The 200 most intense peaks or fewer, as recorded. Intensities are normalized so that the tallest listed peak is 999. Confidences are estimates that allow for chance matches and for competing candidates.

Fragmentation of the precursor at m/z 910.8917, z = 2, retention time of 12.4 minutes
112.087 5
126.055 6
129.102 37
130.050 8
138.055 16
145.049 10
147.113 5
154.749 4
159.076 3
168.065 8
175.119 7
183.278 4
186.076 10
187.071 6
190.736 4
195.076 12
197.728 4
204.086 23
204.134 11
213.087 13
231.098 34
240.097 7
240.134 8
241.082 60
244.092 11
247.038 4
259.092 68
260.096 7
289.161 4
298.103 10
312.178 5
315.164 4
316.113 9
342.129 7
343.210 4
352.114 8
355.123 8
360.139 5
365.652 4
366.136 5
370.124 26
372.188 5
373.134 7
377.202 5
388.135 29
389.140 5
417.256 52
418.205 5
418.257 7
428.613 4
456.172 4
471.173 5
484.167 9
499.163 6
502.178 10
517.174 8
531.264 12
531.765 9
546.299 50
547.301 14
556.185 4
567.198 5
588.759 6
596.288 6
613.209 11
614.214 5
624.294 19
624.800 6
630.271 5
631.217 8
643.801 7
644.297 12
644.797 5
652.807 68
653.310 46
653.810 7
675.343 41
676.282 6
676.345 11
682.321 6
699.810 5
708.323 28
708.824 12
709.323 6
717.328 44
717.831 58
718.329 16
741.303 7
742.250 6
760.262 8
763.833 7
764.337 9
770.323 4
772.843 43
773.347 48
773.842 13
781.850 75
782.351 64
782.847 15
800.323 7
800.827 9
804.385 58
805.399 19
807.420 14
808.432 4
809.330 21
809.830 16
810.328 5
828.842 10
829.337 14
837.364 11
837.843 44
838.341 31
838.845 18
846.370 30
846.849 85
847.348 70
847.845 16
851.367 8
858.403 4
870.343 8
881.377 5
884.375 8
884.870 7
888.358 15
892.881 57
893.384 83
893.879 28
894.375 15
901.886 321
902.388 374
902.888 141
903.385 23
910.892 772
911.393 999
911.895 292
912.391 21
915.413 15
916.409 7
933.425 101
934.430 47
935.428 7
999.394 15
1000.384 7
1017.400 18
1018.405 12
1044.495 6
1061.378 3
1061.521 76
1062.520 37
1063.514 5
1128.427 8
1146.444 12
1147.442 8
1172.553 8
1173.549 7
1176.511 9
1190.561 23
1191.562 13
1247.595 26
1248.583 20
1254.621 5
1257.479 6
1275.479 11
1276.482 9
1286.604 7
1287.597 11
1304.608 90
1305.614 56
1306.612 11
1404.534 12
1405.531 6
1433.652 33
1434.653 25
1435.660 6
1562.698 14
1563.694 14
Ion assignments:
mz,ion
147.113,y1
204.134,y2
417.256,y4
546.299,y5
675.343,y6
804.385,y7
933.425,y8
1061.521,y9
531.264,y9^2
1190.561,y10
1247.595,y11
624.294,y11^2
1304.608,y12
652.807,y12^2
1433.652,y13
717.328,y13^2
1562.698,y14
781.850,y14^2
846.370,y15^2
259.092,b2
388.135,b3
517.174,b4
631.217,b6
760.262,b7
888.358,b8
1017.400,b9
1146.444,b10
1275.479,b11
1404.534,b12
809.330,b14^2
837.843,b15^2
129.102,y1-H2O
343.210,y3-NH3
915.413,y8-H2O
1044.495,y9-NH3
1172.553,y10-H2O
1286.604,y12-H2O
643.801,y12-H2O^2
644.297,y12-NH3^2
708.323,y13-H2O^2
772.843,y14-H2O^2
837.364,y15-H2O^2
241.082,b2-H2O
370.124,b3-H2O
499.163,b4-H2O
556.185,b5-H2O
613.209,b6-H2O
742.250,b7-H2O
870.343,b8-H2O
999.394,b9-H2O
1128.427,b10-H2O
1257.479,b11-H2O
800.323,b14-H2O^2
828.842,b15-H2O^2
231.098,a2
360.139,a3
901.886,prec-H2O^2
910.892,prec^2
159.076,EG-CO internal
187.071,EG internal
244.092,EGG internal
298.103,EEG-H2O internal
315.164,GEK internal
316.113,EEG internal
372.188,GGEK internal
373.134,EEGG internal
112.087,immonium R-NH3
260.096,b2 isotope
389.140,b3 isotope
418.257,y4 isotope
531.765,y9^2 isotope
547.301,y5 isotope
614.214,b6-H2O isotope
624.800,y11^2 isotope
644.797,y12-NH3^2 isotope
653.310,y12^2 isotope
653.810,y12^2 2nd isotope
676.345,y6 isotope
708.824,y13-H2O^2 isotope
709.323,y13-H2O^2 2nd isotope
717.831,y13^2 isotope
718.329,y13^2 2nd isotope
773.347,y14-H2O^2 isotope
773.842,y14-H2O^2 2nd isotope
782.351,y14^2 isotope
782.847,y14^2 2nd isotope
800.827,b14-H2O^2 isotope
809.830,b14^2 isotope
810.328,b14^2 2nd isotope
829.337,b15-H2O^2 isotope
838.341,b15^2 isotope
838.845,b15^2 2nd isotope
902.388,prec-H2O^2 isotope
902.888,prec-H2O^2 2nd isotope
903.385,prec-H2O^2 3rd isotope
911.393,prec^2 isotope
911.895,prec^2 2nd isotope
912.391,prec^2 3rd isotope
916.409,y8-H2O isotope
934.430,y8 isotope
935.428,y8 2nd isotope
1018.405,b9 isotope
1062.520,y9 isotope
1147.442,b10 isotope
1173.549,y10-H2O isotope
1191.562,y10 isotope
1276.482,b11 isotope
1305.614,y12 isotope
1306.612,y12 2nd isotope
1405.531,b12 isotope
1434.653,y13 isotope
1435.660,y13 2nd isotope
1563.694,y14 isotope
Sequence: EEEEGGEKEEEEGRGK
P(correct): 99%
PTMs: none | Precursor mass error: -1.1 ppm | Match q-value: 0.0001 | Protein match: Cyclic nucleotide-gated channel beta-1 (CNGB1, Q28181) | Observed mass: 1819.769 Da | Order not fixed by the main ion series: G13-R14

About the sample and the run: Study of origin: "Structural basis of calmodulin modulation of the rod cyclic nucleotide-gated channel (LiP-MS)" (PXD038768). Sample origin: Bos taurus. Rod outer segments in LiP buffer, calmodulin titration, 5 min proteinase K or water, boiled, deoxycholate, TCEP/iodoacetamide, trypsin/Lys-C, C18 cleanup; Easy-nLC 1200 C18 120 min gradient, Orbitrap Exploris 480, 41-window DIA; pooled DDA for library. Experimental condition: material: rod outer segment membranes. Protein cleavage by trypsin. Acquisition: HCD on Orbitrap Exploris 480.